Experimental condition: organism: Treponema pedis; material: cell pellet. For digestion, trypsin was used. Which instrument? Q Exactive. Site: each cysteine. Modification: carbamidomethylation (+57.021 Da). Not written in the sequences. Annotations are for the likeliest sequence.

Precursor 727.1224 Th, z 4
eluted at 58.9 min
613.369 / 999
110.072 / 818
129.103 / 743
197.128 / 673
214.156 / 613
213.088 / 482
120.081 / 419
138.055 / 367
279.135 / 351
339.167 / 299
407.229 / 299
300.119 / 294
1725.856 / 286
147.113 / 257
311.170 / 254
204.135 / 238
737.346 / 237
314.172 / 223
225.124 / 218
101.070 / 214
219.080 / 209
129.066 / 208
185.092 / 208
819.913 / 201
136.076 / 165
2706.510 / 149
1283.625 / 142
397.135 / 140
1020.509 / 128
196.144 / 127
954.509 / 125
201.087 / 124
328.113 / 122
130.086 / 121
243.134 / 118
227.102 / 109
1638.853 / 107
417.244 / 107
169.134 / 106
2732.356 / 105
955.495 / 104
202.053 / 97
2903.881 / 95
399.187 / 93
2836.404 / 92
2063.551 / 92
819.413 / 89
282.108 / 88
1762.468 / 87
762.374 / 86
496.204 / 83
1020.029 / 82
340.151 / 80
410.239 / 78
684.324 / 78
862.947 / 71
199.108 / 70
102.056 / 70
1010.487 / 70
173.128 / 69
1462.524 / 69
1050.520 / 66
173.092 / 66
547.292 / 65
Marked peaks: y6 (613.37), H immonium (110.07), y1-H2O (129.10), a2 (214.16), F immonium (120.08), b3-H2O (339.17), int. PDS (300.12), y1 (147.11), int. PVN (311.17), y2 (204.14), b7-H2O (737.35), int. IEA (314.17), b2-NH3 (225.12), a1 (101.07), y12 (1283.63), y9 (954.51), int. DPD (328.11), y1-NH3 (130.09), y4 (417.24), int. PDSV (399.19), y15++ (819.41), int. PDS-H2O (282.11), y14-NH3++ (762.37), b3-NH3 (340.15), int. PVNV (410.24), y16++ (862.95), E immonium (102.06), b10-H2O (1050.52)
Proposed sequence: QIDPDSVIEAISPEKDVDGFHPVNVGK (strong, 90%)
Mods: none
Formula: C128H201N33O44
Calculated mass: 2904.4505 Da
Precursor error: +3.4 ppm
Bond coverage: 8 of 26
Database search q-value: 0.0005
Protein match: Bifunctional protein FolD (folD, S5ZWL1)